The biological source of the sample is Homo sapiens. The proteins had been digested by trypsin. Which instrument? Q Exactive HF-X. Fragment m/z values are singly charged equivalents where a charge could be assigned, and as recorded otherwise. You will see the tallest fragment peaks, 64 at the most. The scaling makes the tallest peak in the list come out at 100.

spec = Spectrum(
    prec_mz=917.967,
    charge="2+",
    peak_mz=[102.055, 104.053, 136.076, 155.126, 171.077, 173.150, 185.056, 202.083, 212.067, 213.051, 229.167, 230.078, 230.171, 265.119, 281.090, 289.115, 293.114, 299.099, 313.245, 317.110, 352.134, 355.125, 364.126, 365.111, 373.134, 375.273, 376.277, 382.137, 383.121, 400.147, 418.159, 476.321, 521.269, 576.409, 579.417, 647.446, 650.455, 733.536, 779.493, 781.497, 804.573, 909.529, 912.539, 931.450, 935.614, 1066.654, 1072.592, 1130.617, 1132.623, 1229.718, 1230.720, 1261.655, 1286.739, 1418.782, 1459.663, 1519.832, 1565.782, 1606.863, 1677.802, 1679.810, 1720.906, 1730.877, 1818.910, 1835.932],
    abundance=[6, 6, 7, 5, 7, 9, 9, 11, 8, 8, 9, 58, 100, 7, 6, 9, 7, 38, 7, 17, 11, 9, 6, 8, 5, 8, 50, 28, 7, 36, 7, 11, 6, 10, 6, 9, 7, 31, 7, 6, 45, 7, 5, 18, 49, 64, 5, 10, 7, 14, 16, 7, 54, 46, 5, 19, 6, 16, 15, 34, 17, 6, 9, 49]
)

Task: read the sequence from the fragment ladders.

For the precursor at m/z 917.967 in charge state 2+, the neutral mass is 1833.919 Da.

We read the y series from the C-terminus, starting from water plus a proton (19.018):
y1 376.277: +357.259 = K(+229.16)
y2 733.536: +357.259 = K(+229.16)
y3 804.573: +71.037 = A
y4 935.614: +131.041 = M
y5 1066.654: +131.040 = M
y6 1229.718: +163.064 = Y
y7 1286.739: +57.021 = G
Between the last y ion and the whole peptide (MH+): 548.19 = residues left unassigned

b series (read from the N-terminus; start 1.007, a proton):
b2 230.078: +229.071 = maybe D + N; order not shown
b3 317.110: +87.032 = S
b4 418.159: +101.049 = T
b? 1459.663: +1041.504 = residues left unassigned
Beyond the last b ion, up to the whole peptide (MH+, less water): 357.25 = K(+229.16)

The complement of y 1286.739 lies 131.04 from b 418.159: M

These steps get as far as {229.071}STMGYMMAK(tmt)K(tmt), leaving the gaps open.

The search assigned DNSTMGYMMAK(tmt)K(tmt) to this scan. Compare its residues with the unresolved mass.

229.071 Da is DN, whose residues add up to 229.070.
The peptide's calculated mass is 1833.919 Da.

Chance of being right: 99%
Interpreted peaks:
mz,ion
104.053,imm M
136.076,imm Y
202.083,a(2)
212.067,b(2)-H2O
213.051,b(2)-NH3
230.078,b(2)
230.171,whole tag
289.115,a(3)
299.099,b(3)-H2O
317.110,b(3)
352.134,int MGY
376.277,y(1)
400.147,b(4)-H2O
418.159,b(4)
733.536,y(2)
804.573,y(3)
935.614,y(4)
1066.654,y(5)
1229.718,y(6)
1230.720,y(6) iso1
1286.739,y(7)
1459.663,b(11)